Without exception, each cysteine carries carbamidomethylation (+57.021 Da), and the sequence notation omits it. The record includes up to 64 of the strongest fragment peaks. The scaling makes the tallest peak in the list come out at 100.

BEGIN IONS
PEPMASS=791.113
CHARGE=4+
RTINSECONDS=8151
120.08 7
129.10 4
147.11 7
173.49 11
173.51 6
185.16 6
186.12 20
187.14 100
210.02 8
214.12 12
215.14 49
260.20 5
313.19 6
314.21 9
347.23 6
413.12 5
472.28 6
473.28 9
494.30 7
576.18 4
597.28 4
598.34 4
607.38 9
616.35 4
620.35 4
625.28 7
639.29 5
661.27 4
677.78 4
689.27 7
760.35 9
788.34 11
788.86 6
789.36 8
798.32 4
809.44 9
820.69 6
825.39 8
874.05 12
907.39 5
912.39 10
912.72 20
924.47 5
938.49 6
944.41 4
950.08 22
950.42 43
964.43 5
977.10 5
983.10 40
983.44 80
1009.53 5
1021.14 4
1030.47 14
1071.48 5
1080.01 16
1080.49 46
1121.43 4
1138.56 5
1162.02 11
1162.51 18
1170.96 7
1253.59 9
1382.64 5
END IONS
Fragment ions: y1 (147.11); y2 (260.20); y3 (347.23); y4 (494.30); y5 (607.38); y7 (809.44); y8 (938.49); y10 (1138.56); y11 (1253.59); y12 (1382.64); y13++ (760.35); y14++ (788.86); y19++ (1080.49); y20++ (1162.02); y21+++ (820.69); y22+++ (874.05); y23+++ (912.39); y24+++ (950.08); y25+++ (983.10); b2 (215.14); b3 (314.21); y1-H2O (129.10); y19-H2O++ (1071.48); a2 (187.14); DCH internal (413.12); DCHY internal (576.18); Imm-F (120.08); y14++ 13C (789.36); y23+++ 13C (912.72); y24+++ 13C (950.42); y25+++ 13C (983.44); y20++ 13C (1162.51)
Best hit: TLVLDCHYPEDEIGHEDEAESDIFSIK (99%)
PTMs: only the fixed ones
Bonds covered: 19 of 26
Protein: Complement component 1 Q subcomponent-binding protein, mitochondrial (C1qbp, O35658)
Position in protein: 177-203
Species: Mus musculus
Residues whose order the peaks leave open: T1-L2, P9-I13, E18-A19, S21-D22
Probably mixed in: NVVFVDMGHSAYQVSVCAFNK (3+, m/z 791.38): b2 (214.12); b3 (313.19); y5 (639.29); y7 (825.39); y8 (924.47)

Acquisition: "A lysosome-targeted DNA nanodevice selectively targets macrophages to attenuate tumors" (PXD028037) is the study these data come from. Organism of origin: Mus musculus. Proteolysis: trypsin. Tandem mass spectra were obtained on Orbitrap Fusion Lumos by means of HCD fragmentation.